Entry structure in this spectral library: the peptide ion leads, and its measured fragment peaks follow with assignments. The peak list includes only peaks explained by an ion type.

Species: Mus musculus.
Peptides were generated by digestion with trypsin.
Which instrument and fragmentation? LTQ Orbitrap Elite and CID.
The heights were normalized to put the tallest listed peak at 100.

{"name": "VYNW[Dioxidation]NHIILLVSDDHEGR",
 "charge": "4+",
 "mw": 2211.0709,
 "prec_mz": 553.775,
 "peak_list": [[235.144,17,"a_2+"],[249.625,1,"y_4++"],[263.139,10,"b_2+"],[307.138,4,"y_5++"],[361.184,1,"y_3+"],[377.181,1,"b_3+"],[408.168,2,"y_7++"],[423.680,2,"b_6++"],[457.703,4,"y_8++"],[480.223,5,"b_7++"],[514.244,5,"y_9++"],[529.010,1,"y_17++++"],[529.260,2,"y_17++++ isotope"],[529.508,1,"y_17++++ 2nd isotope"],[536.765,2,"b_8++"],[539.950,3,"y_14+++"],[570.786,8,"y_10++"],[593.305,2,"b_9++"],[612.640,5,"y_15+++"],[612.974,6,"y_15+++ isotope"],[627.328,13,"y_11++"],[649.852,2,"b_10++"],[650.655,100,"y_16+++"],[683.872,2,"y_12++"],[705.010,31,"y_17+++"],[705.343,47,"y_17+++ isotope"],[815.328,3,"y_7+"],[846.353,2,"b_6+"],[914.395,1,"y_8+"]]}
Confidence: highly likely, 85%